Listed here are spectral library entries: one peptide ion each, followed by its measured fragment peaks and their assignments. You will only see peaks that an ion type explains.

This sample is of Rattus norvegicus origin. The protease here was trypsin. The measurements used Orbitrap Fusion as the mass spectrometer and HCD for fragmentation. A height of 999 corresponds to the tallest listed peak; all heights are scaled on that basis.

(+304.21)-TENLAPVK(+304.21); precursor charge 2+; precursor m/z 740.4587
228.134 11 internal NL
244.093 10 internal EN
305.214 181 cleaved tag
357.177 11 internal ENL
378.267 40 a1
406.262 163 b1
451.320 561 y1
507.310 37 a2
517.296 12 b2-H2O
535.305 144 b2
550.388 50 y2
621.353 48 a3
629.430 16 y3-H2O
647.441 999 y3
649.348 355 b3
718.478 250 y4
731.449 22 precursor-H2O++
731.943 45 precursor-NH3++
734.437 177 a4
744.420 13 b4-H2O
762.432 456 b4
805.474 56 a5
815.458 17 b5-H2O
816.444 23 b5-NH3
831.562 44 y5
833.469 577 b5
930.522 21 b6
945.605 34 y6
1001.595 18 a7
1029.590 60 b7
1074.646 24 y7
Match probability: 90%